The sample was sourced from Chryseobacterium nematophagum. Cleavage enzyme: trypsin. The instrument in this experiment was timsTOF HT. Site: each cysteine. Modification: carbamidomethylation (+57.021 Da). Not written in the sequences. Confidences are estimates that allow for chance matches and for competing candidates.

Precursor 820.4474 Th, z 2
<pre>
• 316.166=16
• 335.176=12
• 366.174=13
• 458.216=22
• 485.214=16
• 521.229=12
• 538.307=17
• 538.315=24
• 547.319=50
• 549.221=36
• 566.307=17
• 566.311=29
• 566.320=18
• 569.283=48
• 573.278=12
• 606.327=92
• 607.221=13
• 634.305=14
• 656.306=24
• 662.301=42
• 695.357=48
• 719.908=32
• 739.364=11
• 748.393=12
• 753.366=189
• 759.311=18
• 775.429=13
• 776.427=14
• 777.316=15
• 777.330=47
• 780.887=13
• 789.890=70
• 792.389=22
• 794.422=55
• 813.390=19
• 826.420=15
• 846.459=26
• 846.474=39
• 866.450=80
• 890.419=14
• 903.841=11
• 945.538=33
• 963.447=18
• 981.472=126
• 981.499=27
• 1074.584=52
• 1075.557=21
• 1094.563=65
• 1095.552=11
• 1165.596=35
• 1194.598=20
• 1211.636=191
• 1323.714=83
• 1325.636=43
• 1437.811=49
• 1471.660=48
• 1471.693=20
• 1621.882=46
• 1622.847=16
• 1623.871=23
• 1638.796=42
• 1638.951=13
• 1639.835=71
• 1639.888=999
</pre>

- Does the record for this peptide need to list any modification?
  The answer is no.

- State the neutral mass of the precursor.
  Multiplying (m/z − 1.00728) by 2 gives a neutral mass of 1638.880 Da.

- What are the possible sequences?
  AMLIHEVALDTNGKK
Match confidence: 99%
Competing matches: none close

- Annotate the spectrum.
  b3 at 316.166 | int HEV at 366.174 | a5 at 538.315 | y5 at 547.319 | b5 at 566.311 | y11^2+ at 606.327 | b6 at 695.357 | y7 at 775.429 | b7-H2O at 776.427 | b7 at 794.422 | y8 at 846.474 | y9 at 945.538 | y10 at 1074.584 | b10-H2O at 1075.557 | b11 at 1194.598 | y11 at 1211.636 | y13 at 1437.811 | precursor at 1639.888

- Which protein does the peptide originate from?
  Aminopeptidase N (D1632_07385, A0A3M7LBM9), residues 82 to 96.

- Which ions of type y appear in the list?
  y5, y7, y8, y9, y10, y11 and y13.